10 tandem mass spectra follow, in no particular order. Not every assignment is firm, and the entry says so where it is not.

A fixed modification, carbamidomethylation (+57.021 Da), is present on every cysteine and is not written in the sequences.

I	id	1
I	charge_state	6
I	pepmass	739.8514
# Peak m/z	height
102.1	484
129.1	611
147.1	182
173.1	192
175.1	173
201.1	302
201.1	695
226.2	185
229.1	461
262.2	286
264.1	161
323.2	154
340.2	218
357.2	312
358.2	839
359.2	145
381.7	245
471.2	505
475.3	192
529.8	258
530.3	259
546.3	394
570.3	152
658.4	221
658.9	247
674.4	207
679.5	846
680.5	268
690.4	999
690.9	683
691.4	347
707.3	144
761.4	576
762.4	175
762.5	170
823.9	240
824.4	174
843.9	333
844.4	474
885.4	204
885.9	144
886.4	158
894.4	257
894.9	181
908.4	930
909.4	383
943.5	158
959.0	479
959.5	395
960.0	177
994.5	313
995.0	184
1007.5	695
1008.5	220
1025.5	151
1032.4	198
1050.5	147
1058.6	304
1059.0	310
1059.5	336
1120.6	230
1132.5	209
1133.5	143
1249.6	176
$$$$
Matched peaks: no assignments
Suggested sequence: no confident match

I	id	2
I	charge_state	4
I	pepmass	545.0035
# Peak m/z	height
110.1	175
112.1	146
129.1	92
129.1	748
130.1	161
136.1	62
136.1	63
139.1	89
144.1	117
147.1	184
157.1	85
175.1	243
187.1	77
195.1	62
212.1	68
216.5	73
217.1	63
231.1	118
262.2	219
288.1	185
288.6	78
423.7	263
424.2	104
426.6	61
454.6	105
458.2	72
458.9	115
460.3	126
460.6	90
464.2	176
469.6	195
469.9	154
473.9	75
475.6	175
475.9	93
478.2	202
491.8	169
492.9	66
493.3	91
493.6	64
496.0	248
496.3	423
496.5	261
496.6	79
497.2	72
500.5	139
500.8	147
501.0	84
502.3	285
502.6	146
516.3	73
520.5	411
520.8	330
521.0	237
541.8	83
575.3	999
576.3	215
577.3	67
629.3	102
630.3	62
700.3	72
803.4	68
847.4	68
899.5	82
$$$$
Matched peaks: y1 (175.1); y2 (262.2); y9²⁺ (541.8); y12³⁺ (469.9); y1-H2O (157.1); b13-H2O²⁺ (847.4); a1 (129.1); p-H3PO4⁴⁺ (520.5); immonium H (110.1)
Suggested sequence: RDT[Phospho]T[Phospho]HNLPEFIVKFGSR
Estimated probability: 0.20
Other candidates: RDTT[Phospho]HNLPEFIVKFGS[Phospho]R [0.15]; RDT[Phospho]THNLPEFIVKFGS[Phospho]R [0.05]
The fragments leave the site open.

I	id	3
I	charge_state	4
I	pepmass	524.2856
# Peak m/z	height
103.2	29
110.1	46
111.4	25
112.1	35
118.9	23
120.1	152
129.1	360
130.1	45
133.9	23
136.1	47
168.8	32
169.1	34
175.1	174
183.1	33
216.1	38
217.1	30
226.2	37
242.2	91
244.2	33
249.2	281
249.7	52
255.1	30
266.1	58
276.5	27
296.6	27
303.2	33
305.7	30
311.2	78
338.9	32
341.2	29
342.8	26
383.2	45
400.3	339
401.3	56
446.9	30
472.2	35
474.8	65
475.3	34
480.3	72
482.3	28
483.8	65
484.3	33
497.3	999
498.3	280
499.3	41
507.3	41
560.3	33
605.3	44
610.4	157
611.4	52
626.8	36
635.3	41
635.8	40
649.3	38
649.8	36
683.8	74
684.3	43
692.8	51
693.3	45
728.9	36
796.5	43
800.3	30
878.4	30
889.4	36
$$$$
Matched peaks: no assignments
Suggested sequence: unidentified

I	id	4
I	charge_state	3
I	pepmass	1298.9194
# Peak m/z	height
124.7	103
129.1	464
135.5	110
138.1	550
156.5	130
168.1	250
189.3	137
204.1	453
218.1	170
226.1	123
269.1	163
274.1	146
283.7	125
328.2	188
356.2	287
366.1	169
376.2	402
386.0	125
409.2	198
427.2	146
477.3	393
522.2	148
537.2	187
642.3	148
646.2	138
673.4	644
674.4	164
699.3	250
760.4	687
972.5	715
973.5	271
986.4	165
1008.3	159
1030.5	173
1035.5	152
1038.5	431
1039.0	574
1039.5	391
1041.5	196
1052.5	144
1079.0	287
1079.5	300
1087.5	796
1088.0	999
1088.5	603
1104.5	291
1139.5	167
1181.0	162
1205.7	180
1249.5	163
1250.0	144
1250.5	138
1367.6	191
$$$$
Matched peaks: no assignments
Suggested sequence: unassigned

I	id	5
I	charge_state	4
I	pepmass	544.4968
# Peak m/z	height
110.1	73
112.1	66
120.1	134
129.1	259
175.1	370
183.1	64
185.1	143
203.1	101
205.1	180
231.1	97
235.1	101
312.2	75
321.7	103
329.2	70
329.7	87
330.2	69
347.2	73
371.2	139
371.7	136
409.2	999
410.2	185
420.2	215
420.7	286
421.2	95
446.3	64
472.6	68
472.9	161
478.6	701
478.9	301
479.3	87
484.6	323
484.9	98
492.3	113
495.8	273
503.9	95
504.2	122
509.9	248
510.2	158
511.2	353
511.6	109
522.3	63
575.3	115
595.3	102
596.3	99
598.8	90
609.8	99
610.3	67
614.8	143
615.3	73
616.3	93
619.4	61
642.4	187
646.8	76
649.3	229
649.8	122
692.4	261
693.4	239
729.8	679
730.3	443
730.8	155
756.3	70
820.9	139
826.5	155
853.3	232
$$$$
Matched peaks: y1 (175.1); y2 (312.2); y3 (409.2); y3²⁺ (205.1); y4 (522.3); y5 (619.4); y15³⁺ (615.3); y16³⁺ (649.3); b2 (231.1); b5 (575.3); b7 (853.3); b11²⁺ (646.8); y4-H2O (504.2); b13-H3PO4²⁺ (729.8); a2 (203.1); immonium H (110.1); y3 M+1 (410.2)
Suggested sequence: DDTSRYDERPGPS[Phospho]PLPHR
Estimated probability: 0.90
Chemical formula: C88H136N29O34P

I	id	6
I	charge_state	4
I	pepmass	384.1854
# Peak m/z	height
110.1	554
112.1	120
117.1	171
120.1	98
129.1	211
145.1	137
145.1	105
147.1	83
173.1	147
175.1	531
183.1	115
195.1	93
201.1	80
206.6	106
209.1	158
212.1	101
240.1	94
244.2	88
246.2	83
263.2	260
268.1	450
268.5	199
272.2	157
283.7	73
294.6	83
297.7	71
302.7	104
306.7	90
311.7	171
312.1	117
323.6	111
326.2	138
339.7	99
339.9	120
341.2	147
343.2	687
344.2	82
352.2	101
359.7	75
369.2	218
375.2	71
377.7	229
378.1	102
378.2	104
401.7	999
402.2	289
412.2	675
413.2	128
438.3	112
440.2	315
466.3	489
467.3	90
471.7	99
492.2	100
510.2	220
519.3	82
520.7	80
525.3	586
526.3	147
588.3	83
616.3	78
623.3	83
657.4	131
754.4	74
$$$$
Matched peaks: y1 (175.1); b2 (173.1); b3 (272.2); y4-H2O (510.2); a2 (145.1); a3 (244.2)
Suggested sequence: ATVKRPATT[Phospho]S[Phospho]SVR
Estimated probability: 0.20
Other candidates: ATVKRPATTS[Phospho]S[Phospho]VR [0.15]; ATVKRPATT[Phospho]SS[Phospho]VR [0.05]; ATVKRPAT[Phospho]TS[Phospho]SVR [0.05]
The fragments leave the site open.

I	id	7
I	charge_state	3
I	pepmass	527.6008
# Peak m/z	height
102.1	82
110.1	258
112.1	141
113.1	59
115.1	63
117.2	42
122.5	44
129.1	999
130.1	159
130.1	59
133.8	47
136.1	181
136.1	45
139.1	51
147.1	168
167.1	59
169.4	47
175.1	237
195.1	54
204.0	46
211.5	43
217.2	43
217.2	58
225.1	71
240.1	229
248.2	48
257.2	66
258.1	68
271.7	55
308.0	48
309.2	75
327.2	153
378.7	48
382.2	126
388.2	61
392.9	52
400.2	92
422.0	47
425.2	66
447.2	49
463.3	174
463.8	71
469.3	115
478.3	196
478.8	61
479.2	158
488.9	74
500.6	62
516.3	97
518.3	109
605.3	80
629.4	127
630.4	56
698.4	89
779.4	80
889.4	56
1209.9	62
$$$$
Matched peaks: no assignments
Suggested sequence: unidentified

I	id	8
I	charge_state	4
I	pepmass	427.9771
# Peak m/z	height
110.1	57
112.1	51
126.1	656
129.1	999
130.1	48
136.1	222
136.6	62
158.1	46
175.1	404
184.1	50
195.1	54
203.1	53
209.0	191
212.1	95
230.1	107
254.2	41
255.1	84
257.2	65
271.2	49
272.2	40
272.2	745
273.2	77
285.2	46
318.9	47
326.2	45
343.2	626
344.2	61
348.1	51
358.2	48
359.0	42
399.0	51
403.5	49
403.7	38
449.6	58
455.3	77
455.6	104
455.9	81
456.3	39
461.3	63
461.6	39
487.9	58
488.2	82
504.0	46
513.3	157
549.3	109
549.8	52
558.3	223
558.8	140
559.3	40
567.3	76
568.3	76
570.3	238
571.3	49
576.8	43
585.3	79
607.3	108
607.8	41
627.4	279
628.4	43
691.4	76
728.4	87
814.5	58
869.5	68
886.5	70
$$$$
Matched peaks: no assignments
Suggested sequence: unidentified

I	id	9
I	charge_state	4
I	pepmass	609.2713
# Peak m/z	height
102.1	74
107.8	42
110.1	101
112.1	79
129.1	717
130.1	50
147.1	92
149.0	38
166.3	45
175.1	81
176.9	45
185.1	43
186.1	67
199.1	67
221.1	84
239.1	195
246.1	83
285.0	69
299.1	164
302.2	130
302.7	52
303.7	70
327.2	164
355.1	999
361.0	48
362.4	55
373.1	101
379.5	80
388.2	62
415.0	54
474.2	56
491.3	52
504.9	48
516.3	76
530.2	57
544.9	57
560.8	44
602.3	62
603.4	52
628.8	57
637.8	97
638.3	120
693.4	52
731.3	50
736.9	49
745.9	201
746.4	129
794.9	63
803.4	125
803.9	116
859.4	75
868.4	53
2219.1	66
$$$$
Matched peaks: no assignments
Suggested sequence: none found

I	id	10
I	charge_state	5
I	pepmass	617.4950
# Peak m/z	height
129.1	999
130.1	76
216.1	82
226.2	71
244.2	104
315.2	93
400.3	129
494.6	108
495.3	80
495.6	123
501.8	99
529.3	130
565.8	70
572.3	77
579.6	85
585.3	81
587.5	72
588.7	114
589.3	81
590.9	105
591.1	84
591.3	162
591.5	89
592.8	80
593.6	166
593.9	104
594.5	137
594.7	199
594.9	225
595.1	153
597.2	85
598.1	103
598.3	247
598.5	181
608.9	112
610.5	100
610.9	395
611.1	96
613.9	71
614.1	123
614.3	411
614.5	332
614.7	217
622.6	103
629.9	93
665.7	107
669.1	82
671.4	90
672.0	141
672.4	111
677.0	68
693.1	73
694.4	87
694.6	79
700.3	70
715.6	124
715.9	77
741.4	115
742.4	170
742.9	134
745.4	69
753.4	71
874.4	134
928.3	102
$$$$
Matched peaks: no assignments
Suggested sequence: unknown

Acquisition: Organism of origin: Homo sapiens. The study examines the signalling pathways downstream of the mammalian 3' end processing factor CFIm. Human cell lines with siRNA knockdown or stable overexpression of CFIm25 (NUDT21) or CFIm68 (CPSF6) were profiled by multi-omics, including TMT-labelled proteome and phosphoproteome analysis. These runs are phosphopeptide-enriched TMT pools that each combine several conditions. Spectrometer: Q Exactive HF. The fragment scans are low resolution (about ±0.5 m/z).